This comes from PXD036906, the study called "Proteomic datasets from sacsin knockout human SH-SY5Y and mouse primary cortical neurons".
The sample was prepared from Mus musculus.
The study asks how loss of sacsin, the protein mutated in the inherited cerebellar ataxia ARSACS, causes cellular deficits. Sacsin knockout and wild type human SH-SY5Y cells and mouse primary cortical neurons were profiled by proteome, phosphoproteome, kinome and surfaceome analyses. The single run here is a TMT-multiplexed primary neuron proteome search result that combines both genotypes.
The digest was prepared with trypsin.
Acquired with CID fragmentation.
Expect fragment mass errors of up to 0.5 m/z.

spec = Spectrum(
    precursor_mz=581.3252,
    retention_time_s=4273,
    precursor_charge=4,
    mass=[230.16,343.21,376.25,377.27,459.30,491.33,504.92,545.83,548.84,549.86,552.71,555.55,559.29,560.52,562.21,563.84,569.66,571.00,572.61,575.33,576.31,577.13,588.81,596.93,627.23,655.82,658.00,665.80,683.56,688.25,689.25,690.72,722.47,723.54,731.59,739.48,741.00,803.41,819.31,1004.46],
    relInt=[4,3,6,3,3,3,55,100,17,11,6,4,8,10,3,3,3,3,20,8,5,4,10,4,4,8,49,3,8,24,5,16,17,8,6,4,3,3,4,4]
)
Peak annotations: 376.25: y1 +K[+229.1629] | 504.92: y6++ | 562.21: y7++ +D | 683.56: y9++ +LE | 545.83: y11+++ +LR | 588.81: y12+++ +E | 559.29: b3 +[+229.1629]-SLE | 688.25: b4 +E | 658.00: b9++ | 739.48: b10++ +Y | 803.41: b11++ +Q | 689.25: b4 M+1
Interpretation: [+229.1629]-SLEELRLEDYQANRK[+229.1629]
Estimated confidence: confident
Other candidates: n/a
Modified residues: a TMT 6/10/11-plex tag on the N-terminus and a TMT 6/10/11-plex tag on K15
Elemental formula: C95[13C]8H170N26[15N]2O32
Theoretical neutral mass: 2321.2745 Da
Precursor error: -1.2 ppm
Intensity explained: 59%
Backbone bonds with an ion: 8 of 14
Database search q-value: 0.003
Protein: Nuclear pore complex protein Nup98-Nup96 (Nup98, Q6PFD9)
Protein positions: 199-213
Taxon: Mus musculus
Precursor neutral mass: 2321.272 Da